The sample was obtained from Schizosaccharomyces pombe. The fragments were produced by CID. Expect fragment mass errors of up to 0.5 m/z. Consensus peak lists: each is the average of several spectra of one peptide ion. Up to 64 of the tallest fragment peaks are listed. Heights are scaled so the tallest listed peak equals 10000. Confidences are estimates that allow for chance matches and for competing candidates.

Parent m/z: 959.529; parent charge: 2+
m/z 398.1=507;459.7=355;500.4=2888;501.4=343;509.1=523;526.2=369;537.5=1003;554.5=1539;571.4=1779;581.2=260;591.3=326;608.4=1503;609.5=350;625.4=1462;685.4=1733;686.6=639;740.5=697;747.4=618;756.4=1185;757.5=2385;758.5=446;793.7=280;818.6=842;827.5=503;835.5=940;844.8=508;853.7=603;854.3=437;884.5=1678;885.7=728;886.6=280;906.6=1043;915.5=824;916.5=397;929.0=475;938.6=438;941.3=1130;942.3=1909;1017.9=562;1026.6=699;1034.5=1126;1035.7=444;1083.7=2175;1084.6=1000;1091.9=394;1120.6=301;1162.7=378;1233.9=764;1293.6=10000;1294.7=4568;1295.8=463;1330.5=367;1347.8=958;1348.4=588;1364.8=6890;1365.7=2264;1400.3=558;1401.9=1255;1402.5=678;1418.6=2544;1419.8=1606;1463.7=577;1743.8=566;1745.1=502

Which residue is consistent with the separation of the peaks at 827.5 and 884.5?
The gap is 57.0, which matches glycine (G), residue mass 57.0.

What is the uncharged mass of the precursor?
In daltons, 1917.043, from (m/z − 1.00728) × 2.

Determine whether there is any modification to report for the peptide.
No modification to report.

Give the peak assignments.
500.4: y4 | 571.4: y5 +A | 685.4: y6 +N | 756.4: y7 +A | 827.5: y8 +A | 884.5: y9 +G | 1026.6: y11 +AA | 1083.7: y12 +G | 1293.6: y14 +PI | 1364.8: y15 +A | 1463.7: y16 +V | 853.7: y18^2 +QN | 554.5: b5 | 625.4: b6 +A | 835.5: b8 +PI | 1034.5: b11 +GAA | 1162.7: b13 +GA | 1347.8: b15 +AN | 938.6: y10-NH3 | 608.4: b6-NH3 | 818.6: b8-NH3 | 1401.9: b16-NH3 | 501.4: y4 isotope | 609.5: b6-NH3 isotope | 686.6: y6 isotope | 1035.7: b11 isotope | 1084.6: y12 isotope | 1294.7: y14 isotope | 1365.7: y15 isotope

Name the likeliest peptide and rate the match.
LVQNVAPIGAAGAANAPEVR, 0.99